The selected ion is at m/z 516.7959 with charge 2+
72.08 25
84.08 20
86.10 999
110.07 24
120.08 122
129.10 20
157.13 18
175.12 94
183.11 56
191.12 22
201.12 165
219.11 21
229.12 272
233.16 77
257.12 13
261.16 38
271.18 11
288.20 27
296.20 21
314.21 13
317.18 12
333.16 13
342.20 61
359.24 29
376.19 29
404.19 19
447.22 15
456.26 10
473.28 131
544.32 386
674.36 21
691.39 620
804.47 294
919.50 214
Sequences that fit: {"IDIFANAIR": "almost certain, 99%"}
Mods: none; Explained intensity: 94%; Bond coverage: 8 of 8; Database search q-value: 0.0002; Neutral mass: 1031.577 Da; Specificity: one end was not made by the enzyme; Order taken from the database: none
Explained peaks:
175.12,y1
288.20,y2
359.24,y3
473.28,y4
544.32,y5
691.39,y6
804.47,y7
919.50,y8
229.12,b2
342.20,b3
271.18,y2-NH3
456.26,y4-NH3
201.12,a2
314.21,a3
191.12,internal FA-CO
219.11,internal FA
233.16,internal IF-CO
257.12,internal ANA
261.16,internal IF
333.16,internal FAN
376.19,internal DIF
404.19,internal FANA
447.22,internal DIFA
86.10,immonium L/I
120.08,immonium F

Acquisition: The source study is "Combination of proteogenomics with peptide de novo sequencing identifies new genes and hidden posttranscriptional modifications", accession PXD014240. The sample is from Sordaria macrospora. Enzyme used for proteolysis: trypsin.